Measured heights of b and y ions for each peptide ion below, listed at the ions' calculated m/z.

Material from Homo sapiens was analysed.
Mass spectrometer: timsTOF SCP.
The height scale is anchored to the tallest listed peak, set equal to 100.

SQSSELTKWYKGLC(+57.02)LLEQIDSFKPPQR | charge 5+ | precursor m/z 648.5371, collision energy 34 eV
313.193 16 y5++
386.727 28 y6++
400.230 40 y3
430.243 11 y7++
431.219 19 b8++
487.756 35 y8++
497.283 100 y4
544.298 29 y9++
605.791 31 b10++
608.328 31 y10++
625.378 18 y5
669.838 32 b11++
672.849 11 y11++
729.391 27 y12++
733.336 8 b7
772.446 14 y6
859.478 16 y7
861.431 14 b8
891.448 21 b15++
951.001 17 y16++
974.505 13 y8
1087.589 15 y9
1344.691 16 y11

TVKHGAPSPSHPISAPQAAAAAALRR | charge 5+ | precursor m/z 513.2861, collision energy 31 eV
258.174 48 y4++
262.153 17 b5++
293.693 50 y5++
329.211 20 y6++
329.218 29 b3
331.220 10 y2
364.730 28 y7++
400.248 33 y8++
435.767 21 y9++
438.240 17 b9++
444.304 15 y3
466.277 11 b4
481.756 51 b10++
499.796 43 y10++
515.341 18 y4
523.299 25 b5
548.323 100 y11++
550.286 23 b11++
583.841 18 y12++
586.378 32 y5
594.336 32 b6
598.812 25 b12++
627.357 27 y13++
655.354 13 b13++
657.415 4 y6
683.899 10 y14++
691.389 19 b7
698.870 11 b14++
728.453 17 y7
732.426 41 y15++
734.389 32 b15++
778.421 12 b8
782.915 20 b16++
799.490 24 y8
800.955 38 y16++
844.471 20 y17++
870.527 8 y9
892.998 17 y18++
936.514 26 y19++
953.500 17 b20++
962.505 23 b10
985.040 8 y20++
998.585 16 y10
1099.564 8 b11

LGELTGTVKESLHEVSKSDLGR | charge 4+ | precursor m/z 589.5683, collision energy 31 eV
232.140 61 y2
300.155 48 b3
338.193 57 y6++
345.224 42 y3
460.251 55 y4
495.764 73 y9++
547.283 15 y5
564.294 28 y10++
620.836 100 y11++
672.356 57 b7
675.378 28 y6
728.873 34 y13++
762.410 53 y7
771.425 30 b8
792.921 36 y14++
842.455 41 y15++
861.479 17 y8
892.979 30 y16++
921.489 98 y17++
972.013 32 y18++
990.521 58 y9
1127.580 28 y10

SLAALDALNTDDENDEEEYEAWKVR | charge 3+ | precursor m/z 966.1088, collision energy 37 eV
272.160 100 b3
274.187 26 y2
330.203 24 y5++
343.198 64 b4
402.282 56 y3
456.282 37 b5
476.256 20 y7++
540.777 39 y8++
571.309 32 b6
588.362 31 y4
642.346 47 b7
659.399 12 y5
755.430 27 b8
784.355 20 y12++
788.441 20 y6
869.473 24 b9
906.390 34 y14++
951.505 15 y7
963.903 33 y15++
1014.427 17 y16++
1071.448 26 y17++
1080.547 24 y8
1127.990 27 y18++
1163.509 13 y19++
1221.022 36 y20++
1277.564 26 y21++
1313.083 9 y22++
1348.602 34 y23++

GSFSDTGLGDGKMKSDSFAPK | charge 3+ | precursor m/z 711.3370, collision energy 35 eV
244.166 79 y2
292.129 9 b3
376.185 22 y7++
379.161 69 b4
549.303 10 y5
595.236 65 b6
655.824 100 y12++
664.330 69 y6
684.335 56 y13++
751.362 62 y7
769.388 76 y15++
819.911 19 y16++
877.425 55 y17++
879.457 42 y8
920.941 98 y18++
994.475 40 y19++
1010.498 21 y9

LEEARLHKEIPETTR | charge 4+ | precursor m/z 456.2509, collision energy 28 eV
276.167 30 y2
377.214 21 y3
425.233 25 b7++
489.280 41 b8++
506.257 100 y4
553.801 57 b9++
599.315 23 b5
603.310 53 y5
712.399 16 b6
716.394 10 y6
790.431 30 y13++
977.553 28 b8

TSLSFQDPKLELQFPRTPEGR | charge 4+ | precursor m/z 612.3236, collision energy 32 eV
232.140 44 y2
406.722 11 y7++
458.236 54 y4
480.257 42 y8++
544.286 39 y9++
559.283 49 y5
559.298 78 b10++
600.828 50 y10++
664.330 19 b6
665.349 37 y11++
715.385 57 y6
721.891 78 y12++
785.939 64 y13++
834.465 100 y14++
891.979 34 y15++
1004.505 65 b9
1073.058 46 y18++
1129.600 50 y19++

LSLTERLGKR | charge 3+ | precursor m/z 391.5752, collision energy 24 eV
315.214 67 y5++
360.235 30 y3
379.735 57 y6++
415.255 42 b4
430.259 45 y7++
435.756 5 b8++
473.319 28 y4
486.801 100 y8++
530.317 74 y9++

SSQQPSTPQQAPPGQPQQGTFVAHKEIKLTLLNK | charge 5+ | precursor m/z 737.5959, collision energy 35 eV
261.156 62 y2
303.130 90 b3
374.240 87 y3
431.188 41 b4
471.821 100 y8++
487.324 53 y4
528.241 30 b5
668.919 21 y11++
701.456 10 y6
704.438 98 y12++
716.321 78 b7
829.551 67 y7
906.541 10 y16++
941.432 41 b9
942.635 51 y8
970.570 51 y17++
1071.677 58 y9
1199.772 24 y10

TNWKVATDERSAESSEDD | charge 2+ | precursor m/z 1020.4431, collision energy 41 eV
530.272 31 b4
629.341 59 b5
700.378 34 b6
916.452 100 b8
995.391 75 y9

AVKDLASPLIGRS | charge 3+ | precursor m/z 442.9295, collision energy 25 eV
262.151 59 y2
319.172 59 y3
321.700 83 y6++
414.235 34 b4
432.257 46 y4
527.319 24 b5
545.341 49 y5
598.356 48 b6
642.393 100 y6
729.425 54 y7

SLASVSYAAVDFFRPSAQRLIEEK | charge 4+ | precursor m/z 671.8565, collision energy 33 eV
201.123 50 b2
272.160 29 b3
518.282 54 y4
787.467 56 y6
810.946 43 y13++
868.460 100 y14++
949.499 82 b10
953.513 58 y16++
989.031 85 y17++
1070.563 20 y18++
1073.595 24 y9

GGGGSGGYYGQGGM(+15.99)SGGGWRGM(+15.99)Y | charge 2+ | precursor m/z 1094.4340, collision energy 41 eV
229.093 59 b4
386.138 67 y3
430.168 100 b7
542.239 12 y4
593.231 71 b8
728.318 37 y5
756.295 81 b9
842.361 30 y7
941.375 53 b11
986.415 77 y9